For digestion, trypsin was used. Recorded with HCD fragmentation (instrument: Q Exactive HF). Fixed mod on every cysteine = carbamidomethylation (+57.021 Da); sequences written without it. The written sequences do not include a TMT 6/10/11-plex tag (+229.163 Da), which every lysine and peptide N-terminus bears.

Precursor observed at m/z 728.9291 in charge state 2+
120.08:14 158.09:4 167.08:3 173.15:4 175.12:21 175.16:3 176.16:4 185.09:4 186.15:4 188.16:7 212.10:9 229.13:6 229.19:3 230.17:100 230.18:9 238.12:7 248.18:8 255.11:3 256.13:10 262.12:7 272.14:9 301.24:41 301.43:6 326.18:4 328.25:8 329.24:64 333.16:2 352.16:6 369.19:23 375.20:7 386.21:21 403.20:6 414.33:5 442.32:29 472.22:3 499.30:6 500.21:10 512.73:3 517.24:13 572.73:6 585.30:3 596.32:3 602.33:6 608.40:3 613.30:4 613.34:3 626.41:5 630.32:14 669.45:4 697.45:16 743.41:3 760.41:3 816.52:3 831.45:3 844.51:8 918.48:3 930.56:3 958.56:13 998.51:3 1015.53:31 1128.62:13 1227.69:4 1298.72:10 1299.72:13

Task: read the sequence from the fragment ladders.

Neutral precursor mass: 1455.844 Da, from m/z 728.9291 at charge 2+.

The y series goes from the C-terminus, and its starting value is water plus a proton (19.018):
y1 175.12: +156.10 = R
y3 386.21: +211.09 = a mass that would fit N + P
y4 499.30: +113.09 = L/I
y5 613.34: +114.04 = N
y6 760.41: +147.07 = F
y7 831.45: +71.04 = A
y8 918.48: +87.03 = S
y9 1015.53: +97.05 = P
y10 1128.62: +113.09 = L/I
From the last y ion up to MH+: 328.23 = V with the terminal +229.16

For the b series, read from the N-terminus and start from a proton (1.007):
b1 329.24: +328.23 = V with the terminal +229.16
b2 442.32: +113.08 = L/I
b4 626.41: +184.09 = a mass that would fit P + S
b5 697.45: +71.04 = A
b6 844.51: +147.06 = F
b7 958.56: +114.05 = N

These steps get as far as VLPSAFNL<211.09>R, leaving the gaps open. I and L are not distinguished.

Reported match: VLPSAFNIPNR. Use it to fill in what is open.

The gap of 211.09 is PN, calculated 211.096.
Its calculated mass is 1455.840 Da, and the precursor gives 1455.844.

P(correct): 0.99
What each peak is:
* 120.08 = imm. F
* 158.09 = y1-NH3
* 167.08 = int PS-H2O
* 175.12 = y1
* 185.09 = int PS
* 212.10 = int PN
* 230.17 = whole tag
* 238.12 = int PSA-H2O
* 256.13 = int PSA
* 262.12 = int FN
* 272.14 = y2-NH3
* 301.24 = a1
* 329.24 = b1
* 333.16 = int AFN
* 369.19 = y3-NH3
* 375.20 = int FNI
* 386.21 = y3
* 403.20 = int PSAF
* 414.33 = a2
* 442.32 = b2
* 499.30 = y4
* 517.24 = int PSAFN
* 596.32 = y5-NH3
* 608.40 = b4-H2O
* 613.34 = y5
* 626.41 = b4
* 630.32 = int PSAFNI
* 669.45 = a5
* 697.45 = b5
* 760.41 = y6
* 816.52 = a6
* 831.45 = y7
* 844.51 = b6
* 918.48 = y8
* 930.56 = a7
* 958.56 = b7
* 998.51 = y9-NH3
* 1015.53 = y9
* 1128.62 = y10